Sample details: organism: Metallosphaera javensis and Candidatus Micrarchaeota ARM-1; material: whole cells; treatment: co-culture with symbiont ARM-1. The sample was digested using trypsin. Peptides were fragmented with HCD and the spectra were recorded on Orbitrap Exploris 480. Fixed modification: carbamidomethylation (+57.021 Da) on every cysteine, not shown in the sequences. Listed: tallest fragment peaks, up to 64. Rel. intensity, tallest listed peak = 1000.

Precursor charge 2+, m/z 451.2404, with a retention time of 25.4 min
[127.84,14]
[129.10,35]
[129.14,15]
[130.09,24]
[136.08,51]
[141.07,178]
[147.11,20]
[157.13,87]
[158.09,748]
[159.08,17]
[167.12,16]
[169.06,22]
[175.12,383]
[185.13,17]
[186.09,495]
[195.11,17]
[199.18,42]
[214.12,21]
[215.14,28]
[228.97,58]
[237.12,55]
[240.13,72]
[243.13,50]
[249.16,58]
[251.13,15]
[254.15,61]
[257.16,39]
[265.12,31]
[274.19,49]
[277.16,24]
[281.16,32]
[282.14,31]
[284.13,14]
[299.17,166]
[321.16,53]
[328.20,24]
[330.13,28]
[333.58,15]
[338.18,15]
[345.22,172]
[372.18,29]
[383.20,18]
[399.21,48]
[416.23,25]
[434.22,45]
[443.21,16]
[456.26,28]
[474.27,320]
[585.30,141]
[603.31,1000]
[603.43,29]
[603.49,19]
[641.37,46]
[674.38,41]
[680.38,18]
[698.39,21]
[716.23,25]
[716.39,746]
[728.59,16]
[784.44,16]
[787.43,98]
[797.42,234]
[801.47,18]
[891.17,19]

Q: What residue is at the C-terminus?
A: R = arginine.

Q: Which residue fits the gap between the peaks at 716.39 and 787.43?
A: Observed difference: 71.04. Matching residue: alanine (A). Residue mass: 71.04.

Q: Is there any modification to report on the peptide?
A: None.

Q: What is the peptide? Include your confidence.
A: NAIEEAVR
Estimated confidence: confident

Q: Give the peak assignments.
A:
int(AI-CO)	157.13
a2	158.09
b2-NH3	169.06
y1	175.12
int(AI)	185.13
b2	186.09
int(IE-CO)	215.14
int(IE)	243.13
y2-NH3	257.16
y2	274.19
b3-H2O	281.16
b3-NH3	282.14
b3	299.17
y3-NH3	328.20
int(EEA)	330.13
y3	345.22
int(IEE)	372.18
int(AIEE)	443.21
y4-H2O	456.26
y4	474.27
y5-H2O	585.30
y5	603.31
y6-H2O	698.39
y6	716.39
y7	787.43

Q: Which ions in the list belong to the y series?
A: y1, y2, y3, y4, y5, y6 and y7.

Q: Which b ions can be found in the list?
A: b2 and b3.